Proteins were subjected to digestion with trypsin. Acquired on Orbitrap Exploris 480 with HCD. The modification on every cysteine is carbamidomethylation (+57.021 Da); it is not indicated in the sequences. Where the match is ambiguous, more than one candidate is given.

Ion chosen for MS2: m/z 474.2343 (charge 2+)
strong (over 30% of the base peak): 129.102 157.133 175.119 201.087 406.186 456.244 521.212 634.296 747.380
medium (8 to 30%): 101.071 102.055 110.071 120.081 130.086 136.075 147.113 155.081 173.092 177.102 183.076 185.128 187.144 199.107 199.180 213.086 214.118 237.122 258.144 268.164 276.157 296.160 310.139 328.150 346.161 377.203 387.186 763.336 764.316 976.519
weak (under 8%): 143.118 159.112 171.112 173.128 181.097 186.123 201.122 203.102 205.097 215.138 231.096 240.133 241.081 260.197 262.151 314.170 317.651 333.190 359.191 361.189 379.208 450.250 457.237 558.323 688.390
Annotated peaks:
175.12 → y1+
406.19 → y3+
521.21 → y4+
634.30 → y5+
317.65 → y5++
747.38 → y6+
201.09 → b2+
314.17 → b3+
183.08 → b2-H2O+
296.16 → b3-H2O+
102.06 → a1+
173.09 → a2+
Suggested sequence: EAILDCAR
Conf.: 99%
Mods: only the fixed ones
Calculated mass: 946.4542 Da
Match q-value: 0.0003
Measured neutral mass: 946.454 Da